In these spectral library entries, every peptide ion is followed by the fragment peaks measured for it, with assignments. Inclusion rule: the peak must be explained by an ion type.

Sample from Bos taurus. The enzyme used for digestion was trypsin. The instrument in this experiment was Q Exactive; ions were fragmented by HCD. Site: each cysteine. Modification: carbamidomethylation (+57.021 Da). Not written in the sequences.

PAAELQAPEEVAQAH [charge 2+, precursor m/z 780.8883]
Mz: 141.102, I: 0.13, ann: a2
Mz: 156.077, I: 0.29, ann: y1
Mz: 169.097, I: 0.28, ann: b2
Mz: 227.115, I: 0.16, ann: y2
Mz: 240.134, I: 0.31, ann: b3
Mz: 341.182, I: 0.10, ann: a4
Mz: 351.166, I: 0.10, ann: b4-H2O
Mz: 355.172, I: 0.09, ann: y3
Mz: 369.177, I: 0.59, ann: b4
Mz: 426.210, I: 0.18, ann: y4
Mz: 454.266, I: 0.14, ann: a5
Mz: 482.262, I: 0.31, ann: b5
Mz: 525.278, I: 0.08, ann: y5
Mz: 610.319, I: 0.27, ann: b6
Mz: 681.356, I: 0.40, ann: b7
Mz: 880.416, I: 1.00, ann: y8
Mz: 951.452, I: 0.57, ann: y9
Mz: 1061.506, I: 0.08, ann: y10-H2O
Mz: 1062.488, I: 0.28, ann: y10-NH3
Mz: 1079.514, I: 0.17, ann: y10
Mz: 1192.593, I: 0.21, ann: y11
Mz: 1392.667, I: 0.08, ann: y13
Confidence: confident

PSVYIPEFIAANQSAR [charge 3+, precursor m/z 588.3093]
Mz: 175.119, I: 0.14, ann: y1
Mz: 185.091, I: 0.08, ann: b2
Mz: 227.102, I: 0.09, ann: internal-PE
Mz: 266.150, I: 0.11, ann: b3-H2O
Mz: 284.161, I: 0.09, ann: b3
Mz: 333.188, I: 0.12, ann: y3
Mz: 374.171, I: 0.11, ann: internal-PEF
Mz: 447.225, I: 0.22, ann: b4
Mz: 461.248, I: 0.13, ann: y4
Mz: 542.295, I: 0.11, ann: b5-H2O
Mz: 560.307, I: 0.41, ann: b5
Mz: 575.288, I: 0.38, ann: y5
Mz: 646.325, I: 0.66, ann: y6
Mz: 717.364, I: 1.00, ann: y7
Mz: 786.398, I: 0.38, ann: b7
Mz: 830.448, I: 0.25, ann: y8
Mz: 905.480, I: 0.08, ann: a8
Mz: 933.484, I: 0.26, ann: b8
Mz: 977.516, I: 0.10, ann: y9
Confidence: confident

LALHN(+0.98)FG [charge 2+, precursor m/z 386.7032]
Mz: 157.134, I: 1.00, ann: a2
Mz: 185.128, I: 0.28, ann: b2
Mz: 322.188, I: 0.31, ann: internal-ALH
Mz: 366.178, I: 0.11, ann: internal-LHN(+0.98)
Mz: 437.214, I: 0.12, ann: internal-ALHN(+0.98)
Mz: 457.184, I: 0.10, ann: y4-H2O
Mz: 475.195, I: 0.34, ann: y4
Mz: 588.275, I: 0.18, ann: y5
Mz: 659.315, I: 0.39, ann: y6
Confidence: probable